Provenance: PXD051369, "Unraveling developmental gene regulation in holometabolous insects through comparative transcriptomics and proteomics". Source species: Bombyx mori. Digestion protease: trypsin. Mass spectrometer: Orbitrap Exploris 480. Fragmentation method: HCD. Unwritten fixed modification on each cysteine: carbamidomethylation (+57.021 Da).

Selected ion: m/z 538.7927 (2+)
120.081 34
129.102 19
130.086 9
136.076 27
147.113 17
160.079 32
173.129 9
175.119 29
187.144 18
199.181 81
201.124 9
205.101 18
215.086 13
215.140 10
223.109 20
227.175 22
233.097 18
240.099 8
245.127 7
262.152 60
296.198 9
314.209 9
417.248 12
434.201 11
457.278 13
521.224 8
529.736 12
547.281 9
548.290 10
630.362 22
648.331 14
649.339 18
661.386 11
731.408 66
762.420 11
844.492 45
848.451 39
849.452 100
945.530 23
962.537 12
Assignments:
m/z 175.119: y1
m/z 417.248: y3
m/z 630.362: y5
m/z 731.408: y6
m/z 844.492: y7
m/z 945.530: y8
m/z 233.097: b2
m/z 215.086: b2-H2O
m/z 205.101: a2
Candidate: MTITNVLER
Posterior probability: 0.99
Molecular formula: C45H81N13O15S
Theoretical neutral mass: 1075.5696 Da
Precursor mass error: +1.2 ppm
Matched intensity: 27%
Bond coverage: 6 of 8
Observed mass: 1075.571 Da
Stretches of unproven order: N5-V6, L7-E8
Likely interfering peptide: IISLTIGDSR [z=2] - b2 227.175, y2 262.152, b3 314.209, y4 434.201, y6 648.331, y8 848.451